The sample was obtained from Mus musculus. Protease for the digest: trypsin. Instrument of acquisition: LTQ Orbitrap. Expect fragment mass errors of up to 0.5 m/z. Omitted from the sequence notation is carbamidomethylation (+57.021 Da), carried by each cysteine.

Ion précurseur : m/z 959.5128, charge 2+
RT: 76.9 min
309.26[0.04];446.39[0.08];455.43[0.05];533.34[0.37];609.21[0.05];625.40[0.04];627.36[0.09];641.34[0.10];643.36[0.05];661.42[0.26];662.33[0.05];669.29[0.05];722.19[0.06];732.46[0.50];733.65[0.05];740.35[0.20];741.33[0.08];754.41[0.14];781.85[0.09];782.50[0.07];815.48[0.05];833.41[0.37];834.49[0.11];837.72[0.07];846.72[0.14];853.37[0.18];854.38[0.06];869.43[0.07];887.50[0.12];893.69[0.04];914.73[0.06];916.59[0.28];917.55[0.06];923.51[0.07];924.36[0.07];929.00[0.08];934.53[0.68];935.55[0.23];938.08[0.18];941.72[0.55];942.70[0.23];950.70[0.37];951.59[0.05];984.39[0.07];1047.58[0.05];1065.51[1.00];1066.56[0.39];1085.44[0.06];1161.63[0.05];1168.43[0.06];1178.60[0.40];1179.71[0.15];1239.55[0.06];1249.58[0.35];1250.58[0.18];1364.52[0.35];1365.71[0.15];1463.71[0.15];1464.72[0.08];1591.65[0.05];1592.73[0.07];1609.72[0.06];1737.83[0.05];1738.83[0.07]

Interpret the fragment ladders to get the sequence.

A neutral mass of 1917.011 Da follows from the precursor at m/z 959.5128 with charge 2+.

y ladder (C-terminus first), start = water + proton (19.018):
y? 309.26: +290.24 = a gap, left open
y? 446.39: +137.13 = H
y? 533.34: +86.95 = S
y? 661.42: +128.08 = K/Q
y? 732.46: +71.04 = A
y? 833.41: +100.95 = T
y? 934.53: +101.12 = T
y? 1065.51: +130.98 = M
y? 1178.60: +113.09 = L/I
y? 1249.58: +70.98 = A
y? 1364.52: +114.94 = D
y? 1463.71: +99.19 = V
Subtract the last y ion from the whole peptide (MH+): 454.31 = a gap, left open

b series, read from the N-terminus, beginning at a proton (1.007):
b? 455.43: +454.42 = a gap, left open
b? 669.29: +213.86 = a gap that fits D + V, or L/I + T (order open)
b? 740.35: +71.06 = A
b? 853.37: +113.02 = L/I
b? 984.39: +131.02 = M
b? 1085.44: +101.05 = T
b? 1609.72: +524.28 = a gap, left open
b? 1737.83: +128.11 = K/Q
Whole peptide (MH+, less water) minus the last b ion: 162.18 = a gap, left open

Sequence with mass gaps: <454.42>VDALMTTA(K/Q)SH(K/Q)<162.18>. Each L may be isoleucine.

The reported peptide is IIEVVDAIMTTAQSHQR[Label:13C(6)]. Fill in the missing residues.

IIEV accounts for the 454.42 gap (calc. 454.279).
R[Label:13C(6)] accounts for the 162.18 gap (calc. 162.121).
Total: 1917.009 Da calculated, 1917.011 Da from the precursor.

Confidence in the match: 99%
Fragment assignments: y(2) at 309.26; y(3) at 446.39; b(4) at 455.43; y(4) at 533.34; y(11)++ at 625.40; a(6) at 641.34; y(5)-H2O at 643.36; y(5) at 661.42; y(5) isotope at 662.33; b(6) at 669.29; y(6) at 732.46; y(6) isotope at 733.65; b(7) at 740.35; b(7) isotope at 741.33; y(14)++ at 781.85; y(7)-H2O at 815.48; y(7) at 833.41; y(7) isotope at 834.49; y(15)++ at 846.72; b(8) at 853.37; b(8) isotope at 854.38; y(8)-H2O at 916.59; y(8) at 934.53; y(8) isotope at 935.55; parent-H2O++ at 950.70; b(9) at 984.39; y(9)-H2O at 1047.58; y(9) at 1065.51; y(9) isotope at 1066.56; b(10) at 1085.44; y(10)-NH3 at 1161.63; b(11)-H2O at 1168.43; y(10) at 1178.60; y(10) isotope at 1179.71; b(12)-H2O at 1239.55; y(11) at 1249.58; y(11) isotope at 1250.58; y(12) at 1364.52; y(12) isotope at 1365.71; y(13) at 1463.71; y(13) isotope at 1464.72; b(15)-H2O at 1591.65; b(15)-NH3 at 1592.73; b(15) at 1609.72; b(16) at 1737.83